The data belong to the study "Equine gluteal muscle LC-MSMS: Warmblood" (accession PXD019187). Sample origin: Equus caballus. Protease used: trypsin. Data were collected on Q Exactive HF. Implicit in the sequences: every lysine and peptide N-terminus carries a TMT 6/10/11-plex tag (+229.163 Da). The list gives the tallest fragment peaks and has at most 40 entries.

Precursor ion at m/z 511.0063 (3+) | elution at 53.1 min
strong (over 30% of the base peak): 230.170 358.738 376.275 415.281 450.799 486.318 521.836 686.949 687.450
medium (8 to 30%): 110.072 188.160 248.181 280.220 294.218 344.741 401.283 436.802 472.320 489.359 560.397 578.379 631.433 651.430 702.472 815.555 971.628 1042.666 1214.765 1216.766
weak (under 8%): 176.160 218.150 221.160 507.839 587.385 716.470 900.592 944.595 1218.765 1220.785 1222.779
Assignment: KELAAALK
ID confidence: confident, 99%
Mods: only the fixed ones; Chemical formula: C62[13C]12H130N13[15N]3O17; Precursor error: -9.3 ppm; Explained intensity: 59%; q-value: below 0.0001; Observed mass: 1529.997 Da
Labelled peaks: cleaved tag at 230.17; b2++ at 358.74; b5++ at 486.32; b4++ at 450.80; y1 at 376.28; b6++ at 521.84; b3++ at 415.28; y2 at 489.36; y3 at 560.40; y4 at 631.43; y5 at 702.47; y6 at 815.56; b7++ at 578.38; b6 at 1042.67; b5 at 971.63; b1++ at 294.22; y7 at 944.60; b2 at 716.47; b4 at 900.59